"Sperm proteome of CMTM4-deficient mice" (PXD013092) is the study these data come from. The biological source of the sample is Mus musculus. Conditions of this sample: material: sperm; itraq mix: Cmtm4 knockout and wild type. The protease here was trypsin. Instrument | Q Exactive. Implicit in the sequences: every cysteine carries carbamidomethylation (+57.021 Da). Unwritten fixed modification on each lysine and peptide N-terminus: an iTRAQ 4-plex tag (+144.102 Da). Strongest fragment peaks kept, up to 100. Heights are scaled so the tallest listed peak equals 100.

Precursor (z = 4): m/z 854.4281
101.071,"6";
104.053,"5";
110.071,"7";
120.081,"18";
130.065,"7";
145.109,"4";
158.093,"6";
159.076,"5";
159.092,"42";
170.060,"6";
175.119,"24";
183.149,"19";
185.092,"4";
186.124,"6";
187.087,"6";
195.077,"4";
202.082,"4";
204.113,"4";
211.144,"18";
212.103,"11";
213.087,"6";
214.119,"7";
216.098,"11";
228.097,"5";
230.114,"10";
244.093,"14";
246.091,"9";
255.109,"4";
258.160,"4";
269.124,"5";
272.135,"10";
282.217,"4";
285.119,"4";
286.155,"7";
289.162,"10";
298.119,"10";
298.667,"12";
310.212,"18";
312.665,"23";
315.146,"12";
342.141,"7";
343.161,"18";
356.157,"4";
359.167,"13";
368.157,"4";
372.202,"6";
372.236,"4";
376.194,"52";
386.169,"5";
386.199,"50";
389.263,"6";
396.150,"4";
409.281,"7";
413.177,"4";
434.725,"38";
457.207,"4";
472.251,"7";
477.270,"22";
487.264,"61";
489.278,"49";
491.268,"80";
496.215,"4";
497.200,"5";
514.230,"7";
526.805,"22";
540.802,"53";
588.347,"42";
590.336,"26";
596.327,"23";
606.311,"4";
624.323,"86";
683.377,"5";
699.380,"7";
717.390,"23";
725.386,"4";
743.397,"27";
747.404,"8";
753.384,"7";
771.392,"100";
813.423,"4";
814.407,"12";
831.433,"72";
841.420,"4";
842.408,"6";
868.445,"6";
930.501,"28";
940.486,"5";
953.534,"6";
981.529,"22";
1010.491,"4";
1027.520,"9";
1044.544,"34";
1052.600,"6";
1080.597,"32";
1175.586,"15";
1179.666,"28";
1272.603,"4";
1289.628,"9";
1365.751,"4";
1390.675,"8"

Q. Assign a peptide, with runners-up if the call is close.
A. LNDHFPLVVWQTGSGTQTNMNVNEVISNR [confident]

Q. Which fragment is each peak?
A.
y1	175.119
y2	289.162
y3	376.194
y4	489.278
y5	588.347
y6	717.390
y7	831.433
y8	930.501
y9	1044.544
y10	1175.586
y11	1289.628
y12	1390.675
b2	372.236
b3	487.264
b4	624.323
b4²⁺	312.665
b5	771.392
b5²⁺	386.199
b6	868.445
b6²⁺	434.725
b7	981.529
b7²⁺	491.268
b8	1080.597
b8²⁺	540.802
b9	1179.666
b9²⁺	590.336
b10	1365.751
b10²⁺	683.377
b11²⁺	747.404
y1-NH3	158.093
y2-NH3	272.135
y3-NH3	359.167
y4-NH3	472.251
y6-H2O	699.380
y7-H2O	813.423
y7-NH3	814.407
y9-NH3	1027.520
y11-NH3	1272.603
b4-H2O	606.311
b5-H2O	753.384
b16-NH3²⁺	940.486
a4	596.327
a5	743.397
a7	953.534
a8	1052.600
internal TG	159.076
internal PL-CO	183.149
internal NV-CO	186.124
internal SN	202.082
internal PL	211.144
internal QT-H2O	212.103
internal NV	214.119
internal TN	216.098
internal QT	230.114
internal NE	244.093
internal NM	246.091
internal VW-CO	258.160
internal VW	286.155
internal PLV	310.212
internal WQ	315.146
internal VNE	343.161
internal PLVV	409.281
internal NVNE	457.207
imm Q	101.071
imm M	104.053
imm H	110.071
imm F	120.081
imm W	159.092
whole tag	145.109

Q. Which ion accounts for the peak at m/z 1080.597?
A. That's b8 at m/z 1080.597, in other words the first 8 residues (LNDHFPLV), charge 1+.

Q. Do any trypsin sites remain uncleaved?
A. Zero.

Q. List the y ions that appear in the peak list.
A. y1, y2, y3, y4, y5, y6, y7, y8, y9, y10, y11 and y12.

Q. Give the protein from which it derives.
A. Fumarate hydratase, mitochondrial (Fh, P97807), residues 129 to 157.